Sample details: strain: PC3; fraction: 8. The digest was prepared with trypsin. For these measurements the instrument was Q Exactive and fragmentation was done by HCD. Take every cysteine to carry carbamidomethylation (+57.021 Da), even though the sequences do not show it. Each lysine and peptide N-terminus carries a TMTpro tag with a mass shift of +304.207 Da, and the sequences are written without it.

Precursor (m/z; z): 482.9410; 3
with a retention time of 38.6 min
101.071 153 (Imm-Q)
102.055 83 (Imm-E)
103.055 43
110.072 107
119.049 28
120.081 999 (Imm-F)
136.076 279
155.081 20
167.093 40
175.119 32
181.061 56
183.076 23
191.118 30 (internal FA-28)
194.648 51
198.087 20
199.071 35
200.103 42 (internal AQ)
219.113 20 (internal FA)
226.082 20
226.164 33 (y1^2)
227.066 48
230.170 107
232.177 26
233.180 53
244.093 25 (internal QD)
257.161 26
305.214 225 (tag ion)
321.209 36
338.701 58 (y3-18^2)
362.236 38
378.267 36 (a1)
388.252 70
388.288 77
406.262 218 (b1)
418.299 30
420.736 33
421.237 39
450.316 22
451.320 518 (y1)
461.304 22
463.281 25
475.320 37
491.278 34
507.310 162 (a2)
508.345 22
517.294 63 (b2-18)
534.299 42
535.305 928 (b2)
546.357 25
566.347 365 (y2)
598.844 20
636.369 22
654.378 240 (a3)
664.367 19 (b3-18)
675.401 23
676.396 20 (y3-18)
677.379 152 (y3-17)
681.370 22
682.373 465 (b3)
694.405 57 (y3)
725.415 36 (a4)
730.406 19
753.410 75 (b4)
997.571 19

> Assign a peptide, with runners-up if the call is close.
TEFAQDK
Match confidence: very strong, 98%

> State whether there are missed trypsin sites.
No.

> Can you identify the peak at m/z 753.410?
m/z 753.410 is assigned as b4, that is, the first 4 residues (TEFA), charge 1+.

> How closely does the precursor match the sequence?
The error is 0.0 ppm relative to the theoretical m/z of 482.9410.

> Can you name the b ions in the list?
b1, b2, b3 and b4.